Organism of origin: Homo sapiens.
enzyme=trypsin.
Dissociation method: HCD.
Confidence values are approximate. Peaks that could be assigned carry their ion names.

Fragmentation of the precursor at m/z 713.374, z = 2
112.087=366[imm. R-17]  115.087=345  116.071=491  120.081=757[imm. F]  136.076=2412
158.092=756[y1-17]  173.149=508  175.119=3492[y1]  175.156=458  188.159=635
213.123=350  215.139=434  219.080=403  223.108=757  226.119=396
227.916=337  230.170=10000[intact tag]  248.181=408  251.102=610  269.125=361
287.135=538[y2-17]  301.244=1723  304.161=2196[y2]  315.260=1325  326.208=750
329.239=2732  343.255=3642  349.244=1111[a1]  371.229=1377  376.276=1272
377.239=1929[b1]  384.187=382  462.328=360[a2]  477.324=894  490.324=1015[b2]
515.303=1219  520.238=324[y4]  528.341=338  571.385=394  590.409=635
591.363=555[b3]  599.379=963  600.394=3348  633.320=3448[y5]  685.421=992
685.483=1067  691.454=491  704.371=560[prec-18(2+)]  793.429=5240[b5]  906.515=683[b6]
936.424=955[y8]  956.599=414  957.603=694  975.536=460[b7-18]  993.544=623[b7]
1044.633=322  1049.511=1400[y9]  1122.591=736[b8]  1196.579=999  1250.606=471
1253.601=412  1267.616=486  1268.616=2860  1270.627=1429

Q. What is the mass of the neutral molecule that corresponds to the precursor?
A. 1424.733 Da, where the mass equals 2 times (m/z − 1.00728).

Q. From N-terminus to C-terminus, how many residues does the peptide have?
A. 10 residues in total.

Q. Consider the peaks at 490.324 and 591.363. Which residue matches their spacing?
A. Measured gap 101.039 versus residue mass 101.048: a match to threonine (T).

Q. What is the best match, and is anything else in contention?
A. (tmt)-FLTSDISEER (0.99)

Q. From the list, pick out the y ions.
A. y1, y2, y4, y5, y8 and y9.

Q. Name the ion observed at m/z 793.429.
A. What appears at m/z 793.429 is b5, namely the first 5 residues (FLTSD), charge 1+.

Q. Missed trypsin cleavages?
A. Missed cleavages: none.